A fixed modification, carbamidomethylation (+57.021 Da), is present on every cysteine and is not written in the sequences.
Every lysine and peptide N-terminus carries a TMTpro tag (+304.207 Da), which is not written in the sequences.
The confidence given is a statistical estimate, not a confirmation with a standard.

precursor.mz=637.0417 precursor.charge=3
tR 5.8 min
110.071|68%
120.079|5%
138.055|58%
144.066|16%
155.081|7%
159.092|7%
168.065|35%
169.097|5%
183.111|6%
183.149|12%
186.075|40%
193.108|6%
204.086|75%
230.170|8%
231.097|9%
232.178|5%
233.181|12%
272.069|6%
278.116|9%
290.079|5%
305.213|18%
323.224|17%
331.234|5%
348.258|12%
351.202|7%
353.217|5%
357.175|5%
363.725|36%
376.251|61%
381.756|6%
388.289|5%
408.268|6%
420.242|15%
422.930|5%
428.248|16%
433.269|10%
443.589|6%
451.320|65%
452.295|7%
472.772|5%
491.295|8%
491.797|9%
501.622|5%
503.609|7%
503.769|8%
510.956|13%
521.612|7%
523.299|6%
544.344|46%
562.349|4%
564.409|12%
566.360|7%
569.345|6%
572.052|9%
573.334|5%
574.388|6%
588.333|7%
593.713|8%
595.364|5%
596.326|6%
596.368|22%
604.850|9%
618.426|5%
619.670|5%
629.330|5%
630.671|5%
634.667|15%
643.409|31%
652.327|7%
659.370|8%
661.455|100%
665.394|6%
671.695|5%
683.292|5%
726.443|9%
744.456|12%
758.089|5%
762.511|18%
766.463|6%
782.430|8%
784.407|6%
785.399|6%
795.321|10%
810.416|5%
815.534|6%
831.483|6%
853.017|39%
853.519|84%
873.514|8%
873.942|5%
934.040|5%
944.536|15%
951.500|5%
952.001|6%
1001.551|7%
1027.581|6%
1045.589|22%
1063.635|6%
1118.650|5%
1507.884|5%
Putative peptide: APAVTEATPLK + O-linked sugar of composition HexNAc1 (+203.079 Da) (site open) (0.90)
Observed mass: 1908.103 Da
Interpreted peaks:
- y1, 451.320
- y2, 564.409
- y3, 661.455
- y3++, 331.234
- y4, 762.511
- y4++, 381.756
- y7, 1063.635
- b1, 376.251
- b3, 544.344
- b4, 643.409
- b5, 744.456
- b6, 873.514
- b7, 944.536
- b8, 1045.589
- y5-H2O, 815.534
- y5-H2O++, 408.268
- y8-NH3++, 573.334
- b5-H2O, 726.443
- b8-H2O, 1027.581
- a1, 348.258
- oxonium HexNAc fragment, 138.055
- oxonium HexNAc fragment, 144.066
- oxonium HexNAc-2H2O, 168.065
- oxonium HexNAc-H2O, 186.075
- oxonium HexNAc, 204.086
- Y0+++, 569.345
- Y0++, 853.519
- PA internal, 169.097
- TE internal, 231.097
- intact tag, 305.213

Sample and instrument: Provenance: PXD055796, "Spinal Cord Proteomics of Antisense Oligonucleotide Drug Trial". The sample was prepared from Homo sapiens. Conditions of this sample: run type: fraction series; material: spinal cord tissue; extract: high-pH reversed-phase peptide fraction; fraction: 87. The protein sample was treated with trypsin for digestion. Data were collected with HCD fragmentation on Orbitrap Astral.